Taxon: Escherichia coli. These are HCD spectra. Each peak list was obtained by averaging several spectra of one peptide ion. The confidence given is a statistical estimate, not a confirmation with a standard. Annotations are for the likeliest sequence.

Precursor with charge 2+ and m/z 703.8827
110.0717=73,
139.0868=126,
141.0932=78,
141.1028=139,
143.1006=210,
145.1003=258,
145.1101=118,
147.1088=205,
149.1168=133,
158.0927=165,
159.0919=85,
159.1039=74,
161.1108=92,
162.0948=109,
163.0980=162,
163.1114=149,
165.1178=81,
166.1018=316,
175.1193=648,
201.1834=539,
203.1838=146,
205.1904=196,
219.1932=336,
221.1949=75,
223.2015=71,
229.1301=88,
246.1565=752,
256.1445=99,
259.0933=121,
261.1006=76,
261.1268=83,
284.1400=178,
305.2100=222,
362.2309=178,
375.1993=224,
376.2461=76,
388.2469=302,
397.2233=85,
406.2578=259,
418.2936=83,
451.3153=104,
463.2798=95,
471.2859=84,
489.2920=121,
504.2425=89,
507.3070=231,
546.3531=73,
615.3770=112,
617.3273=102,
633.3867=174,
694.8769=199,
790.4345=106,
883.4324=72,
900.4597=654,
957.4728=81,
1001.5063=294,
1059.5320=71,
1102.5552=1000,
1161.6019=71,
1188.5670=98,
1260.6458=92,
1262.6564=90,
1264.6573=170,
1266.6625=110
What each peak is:
246.1565 y2
900.4597 y7
175.1193 y1
1001.5063 y8
406.2578 b1
507.3070 b2
375.1993 y3
305.2100 cleaved tag
694.8769 p-H2O^2
158.0927 y1-NH3
790.4345 b4
617.3273 y5
504.2425 y4
229.1301 y2-NH3
159.0919 imm. W
397.2233 internal PWL
883.4324 y7-NH3
1161.6019 b7
Proposed peptide: (+304.21)-TTPWLEEAR, probability 99%
Chemical formula: C56[13C]7H99N16[15N]O19
Theoretical neutral mass: 1405.7508 Da
Matched intensity: 37%
Cleavages seen: 7 of 8
Source protein: RNA polymerase sigma-54 factor (rpoN, P24255)
Residues: 209-217
Order taken from the database: P3-W4